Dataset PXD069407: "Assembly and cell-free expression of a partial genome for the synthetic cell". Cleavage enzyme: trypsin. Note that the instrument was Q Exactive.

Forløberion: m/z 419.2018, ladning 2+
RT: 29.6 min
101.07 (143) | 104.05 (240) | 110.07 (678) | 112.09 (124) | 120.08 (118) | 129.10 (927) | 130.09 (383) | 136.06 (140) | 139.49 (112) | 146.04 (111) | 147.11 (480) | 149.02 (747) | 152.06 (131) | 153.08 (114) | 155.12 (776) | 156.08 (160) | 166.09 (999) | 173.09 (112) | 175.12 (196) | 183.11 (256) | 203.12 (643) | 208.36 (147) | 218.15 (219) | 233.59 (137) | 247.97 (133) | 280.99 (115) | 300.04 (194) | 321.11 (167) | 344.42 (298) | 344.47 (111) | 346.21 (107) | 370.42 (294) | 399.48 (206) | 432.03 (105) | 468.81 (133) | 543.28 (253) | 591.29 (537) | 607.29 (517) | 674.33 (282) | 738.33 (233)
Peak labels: 129.10 [y(1)-H2O], 203.12 [a(2)], 607.29 [y(5)], 147.11 [y(1)], 130.09 [y(1)-NH3], 674.33 [y(6)-CH4SO], 543.28 [y(5)-CH4SO], 104.05 [immonium M], 738.33 [y(6)], 218.15 [y(2)], 101.07 [immonium Q], 346.21 [y(3)]
Proposed peptide: VMNM(+15.99)QAK
P(correct): 80%
Runners-up: VM(+15.99)NMQAK (prob. 20%)
The doubt is over which residue is modified.